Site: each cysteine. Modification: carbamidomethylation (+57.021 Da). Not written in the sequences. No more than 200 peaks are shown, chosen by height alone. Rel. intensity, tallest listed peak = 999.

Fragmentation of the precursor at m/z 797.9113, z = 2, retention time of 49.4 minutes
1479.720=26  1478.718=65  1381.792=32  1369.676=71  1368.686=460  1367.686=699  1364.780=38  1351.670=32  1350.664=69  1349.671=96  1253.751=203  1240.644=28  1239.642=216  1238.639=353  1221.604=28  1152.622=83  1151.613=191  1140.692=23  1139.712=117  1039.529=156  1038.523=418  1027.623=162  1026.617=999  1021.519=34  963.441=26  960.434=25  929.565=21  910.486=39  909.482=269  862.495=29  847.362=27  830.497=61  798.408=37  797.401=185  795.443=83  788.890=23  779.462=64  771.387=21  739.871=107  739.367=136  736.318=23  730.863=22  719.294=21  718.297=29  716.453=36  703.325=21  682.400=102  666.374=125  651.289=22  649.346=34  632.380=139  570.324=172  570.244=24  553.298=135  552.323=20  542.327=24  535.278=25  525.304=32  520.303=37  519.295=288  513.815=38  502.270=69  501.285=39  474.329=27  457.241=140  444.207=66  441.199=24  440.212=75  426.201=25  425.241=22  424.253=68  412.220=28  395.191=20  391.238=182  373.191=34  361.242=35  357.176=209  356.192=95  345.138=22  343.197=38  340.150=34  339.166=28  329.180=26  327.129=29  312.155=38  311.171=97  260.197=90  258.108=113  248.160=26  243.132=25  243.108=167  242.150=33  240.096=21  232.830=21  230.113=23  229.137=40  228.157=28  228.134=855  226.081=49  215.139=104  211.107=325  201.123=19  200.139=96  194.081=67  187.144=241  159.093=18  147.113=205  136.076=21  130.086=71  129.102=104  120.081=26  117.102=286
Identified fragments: 129.102 [y1-H2O], 130.086 [y1-NH3], 136.076 [Imm-Y], 147.113 [y1], 200.139 [a2], 201.123 [internal SL], 211.107 [b2-NH3], 228.134 [b2], 229.137 [b2 M+1], 230.113 [internal QE-CO], 240.096 [internal QE-H2O], 242.150 [internal IQ], 243.132 [internal LE], 258.108 [internal QE], 260.197 [y2], 327.129 [internal QES-H2O], 329.180 [a3], 339.166 [b3-H2O], 340.150 [b3-NH3], 345.138 [internal QES], 357.176 [b3], 373.191 [internal IQM], 391.238 [y3], 426.201 [b4-H2O], 444.207 [b4], 501.285 [y4-H2O], 502.270 [y4-NH3], 519.295 [y4], 520.303 [y4 M+1], 632.380 [y5], 739.367 [y12-H2O++], 739.871 [y12-H2O++ M+1], 795.443 [y6], 909.482 [y7], 910.486 [y7 M+1], 963.441 [b8], 1038.523 [y8], 1039.529 [y8 M+1], 1151.613 [y9], 1152.622 [y9 M+1], 1238.639 [y10], 1239.642 [y10 M+1], 1240.644 [y10 M+2], 1349.671 [y11-H2O], 1350.664 [y11-H2O M+1], 1351.670 [y11-H2O M+2], 1367.686 [y11], 1368.686 [y11 M+1], 1478.718 [y12-NH3], 1479.720 [y12-NH3 M+1]
Suggested sequence: VQESLENYIQMLK
Assignment confidence: near certain, 99%
Modified residues: none
Elemental formula: C70H115N17O23S
Monoisotopic mass: 1593.8072 Da
Precursor error: +0.5 ppm
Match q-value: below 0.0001
Observed mass: 1593.808 Da
Residues the ladder does not order: V1-Q2
Looks chimeric with: TLQNLPVNLEILTK/2 at m/z 798.47, with 215.139 [b2], 248.160 [y2], 343.197 [b3], 361.242 [y3], 457.241 [b4], 474.329 [y4], 570.324 [b5], 716.453 [y6], 830.497 [y7], 929.565 [y8], 1026.617 [y9], 1253.751 [y11]

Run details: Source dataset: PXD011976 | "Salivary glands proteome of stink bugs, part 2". Sample origin: Nezara viridula. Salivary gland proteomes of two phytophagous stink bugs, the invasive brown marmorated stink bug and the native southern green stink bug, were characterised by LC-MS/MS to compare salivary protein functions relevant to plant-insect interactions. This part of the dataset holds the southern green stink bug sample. The sample: material: salivary glands; sex and stage: mature female; extract: soluble protein extract, trypsin digest. Digestion: trypsin. The data come from Q Exactive Plus.